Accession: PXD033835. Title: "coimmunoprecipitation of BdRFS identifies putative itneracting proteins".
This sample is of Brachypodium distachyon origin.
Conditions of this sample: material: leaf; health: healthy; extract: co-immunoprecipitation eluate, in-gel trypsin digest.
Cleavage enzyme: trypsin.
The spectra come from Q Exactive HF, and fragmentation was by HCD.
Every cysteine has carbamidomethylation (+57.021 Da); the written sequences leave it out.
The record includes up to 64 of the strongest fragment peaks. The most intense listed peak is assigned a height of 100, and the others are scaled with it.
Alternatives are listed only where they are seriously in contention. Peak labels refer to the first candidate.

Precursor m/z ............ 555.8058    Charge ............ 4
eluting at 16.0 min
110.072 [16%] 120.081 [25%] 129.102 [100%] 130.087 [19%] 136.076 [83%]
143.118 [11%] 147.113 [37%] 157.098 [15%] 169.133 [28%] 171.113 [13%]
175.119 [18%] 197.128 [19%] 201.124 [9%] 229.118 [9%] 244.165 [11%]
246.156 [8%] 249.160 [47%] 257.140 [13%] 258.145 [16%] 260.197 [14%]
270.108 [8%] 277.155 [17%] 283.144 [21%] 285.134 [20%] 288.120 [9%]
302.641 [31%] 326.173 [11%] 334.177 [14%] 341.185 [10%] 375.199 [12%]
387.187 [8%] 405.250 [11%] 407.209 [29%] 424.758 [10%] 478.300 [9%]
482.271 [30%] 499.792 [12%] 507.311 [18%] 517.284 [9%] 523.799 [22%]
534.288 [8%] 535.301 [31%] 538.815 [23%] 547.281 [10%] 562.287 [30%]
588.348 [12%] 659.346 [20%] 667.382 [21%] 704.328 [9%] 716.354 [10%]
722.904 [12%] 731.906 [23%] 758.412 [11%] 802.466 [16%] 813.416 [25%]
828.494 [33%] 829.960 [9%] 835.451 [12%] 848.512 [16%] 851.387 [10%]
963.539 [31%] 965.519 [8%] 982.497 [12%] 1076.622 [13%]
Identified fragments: Imm-H at 110.072; y1-H2O at 129.102; y1-NH3 at 130.087; Imm-Y at 136.076; internal AV-CO at 143.118; y1 at 147.113; internal GV at 157.098; internal PV-CO at 169.133; internal AV at 171.113; internal PV at 197.128; internal VE-CO at 201.124; internal VE at 229.118; a2 at 249.160; internal SAV at 258.145; internal ESA-H2O at 270.108; b2 at 277.155; internal ESA at 288.120; internal VEP at 326.173; b3 at 334.177; internal VESA at 387.187; y8(2+) at 424.758; y9(2+) at 482.271; y5 at 535.301; y10(2+) at 538.815; b5 at 562.287; y11(2+) at 588.348; b6 at 659.346; y13(2+) at 667.382; y14-H2O(2+) at 722.904; y14(2+) at 731.906; b7 at 758.412; y16(2+) at 829.960; y8 at 848.512; y9 at 963.539; y10 at 1076.622
First choice: LYGVEPVESAVLN[Deamidated]GKKPGPHK, probability 99%
PTMs: deamidation on N13 | Calculated monoisotopic mass: 2219.1950 Da | Precursor error: -0.4 ppm | Explained intensity: 63% | Cleavages seen: 12 of 20 | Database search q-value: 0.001 | From protein: Cysteine synthase (LOC100834135, A0A0Q3HC79) | Position in protein: 324-344 | Measured neutral mass: 2219.194 Da